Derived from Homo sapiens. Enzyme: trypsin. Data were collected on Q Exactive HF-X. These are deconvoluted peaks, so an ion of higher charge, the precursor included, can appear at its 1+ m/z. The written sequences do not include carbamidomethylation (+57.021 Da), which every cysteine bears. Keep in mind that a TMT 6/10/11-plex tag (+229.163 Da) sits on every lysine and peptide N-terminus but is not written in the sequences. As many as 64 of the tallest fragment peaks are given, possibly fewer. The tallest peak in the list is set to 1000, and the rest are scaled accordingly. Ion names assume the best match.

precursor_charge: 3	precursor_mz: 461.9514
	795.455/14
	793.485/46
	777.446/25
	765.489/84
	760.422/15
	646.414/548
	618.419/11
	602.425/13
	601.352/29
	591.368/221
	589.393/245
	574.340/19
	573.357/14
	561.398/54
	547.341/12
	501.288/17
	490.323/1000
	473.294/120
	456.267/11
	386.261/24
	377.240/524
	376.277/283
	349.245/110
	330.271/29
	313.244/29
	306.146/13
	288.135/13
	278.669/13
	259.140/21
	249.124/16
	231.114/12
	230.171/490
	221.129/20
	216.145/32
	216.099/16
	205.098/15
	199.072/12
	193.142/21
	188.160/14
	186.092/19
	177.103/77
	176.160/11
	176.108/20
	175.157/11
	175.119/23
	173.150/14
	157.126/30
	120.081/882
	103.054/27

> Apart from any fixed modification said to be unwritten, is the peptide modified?
Modifications to report: none.

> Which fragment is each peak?
m/z 120.081: imm F
m/z 177.103: int(GF-28)
m/z 205.098: int(GF)
m/z 216.099: int(TN)
m/z 221.129: int(FT-28)
m/z 230.171: tag ion
m/z 231.114: int(FT-18)
m/z 249.124: int(FT)
m/z 288.135: int(GFT-18)
m/z 306.146: int(GFT)
m/z 349.245: a1
m/z 376.277: y1
m/z 377.240: b1
m/z 473.294: y2-17
m/z 490.323: b2
m/z 561.398: a3
m/z 573.357: y3-18
m/z 574.340: y3-17
m/z 589.393: b3
m/z 591.368: y3
m/z 618.419: a4
m/z 646.414: b4
m/z 765.489: a5
m/z 777.446: y5-18
m/z 793.485: b5
m/z 795.455: y5

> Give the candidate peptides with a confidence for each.
- FLVGFTNK	secure, 99%

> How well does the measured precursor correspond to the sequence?
The m/z should be 461.9515 in theory, so the error is -0.3 ppm.

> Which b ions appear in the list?
b1, b2, b3, b4 and b5.